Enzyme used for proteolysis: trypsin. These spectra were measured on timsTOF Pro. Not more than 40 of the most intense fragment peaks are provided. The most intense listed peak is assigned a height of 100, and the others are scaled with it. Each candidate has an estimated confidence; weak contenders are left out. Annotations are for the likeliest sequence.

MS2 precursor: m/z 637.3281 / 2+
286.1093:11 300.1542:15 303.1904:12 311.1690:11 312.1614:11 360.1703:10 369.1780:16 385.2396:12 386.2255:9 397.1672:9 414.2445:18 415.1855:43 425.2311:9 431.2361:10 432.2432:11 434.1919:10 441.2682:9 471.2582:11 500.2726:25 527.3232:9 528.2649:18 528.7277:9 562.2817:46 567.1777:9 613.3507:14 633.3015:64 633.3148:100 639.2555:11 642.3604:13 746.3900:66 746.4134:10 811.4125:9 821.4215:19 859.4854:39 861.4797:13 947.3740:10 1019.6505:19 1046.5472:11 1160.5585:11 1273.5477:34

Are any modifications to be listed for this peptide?
No modification to report.

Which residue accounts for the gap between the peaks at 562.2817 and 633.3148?
It works out to 71.0331, which fits alanine (A) (residue mass 71.0371).

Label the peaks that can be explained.
300.1542  internal GEL
397.1672  b4-H2O+
415.1855  b4+
431.2361  y4+
500.2726  a5+
528.2649  b5+
562.2817  y5+
633.3148  y6+
746.3900  y7+
859.4854  y8+
1160.5585  y11+

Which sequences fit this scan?
LDGELIAMAGQR
Reliability: confident, 99%

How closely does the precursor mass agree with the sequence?
Against the calculated m/z of 637.3321, the error is -6.3 ppm.

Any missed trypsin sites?
No.

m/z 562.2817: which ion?
The peak at m/z 562.2817 belongs to y5+, i.e. the last 5 residues (MAGQR), charge 1+.

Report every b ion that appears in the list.
b4 and b5.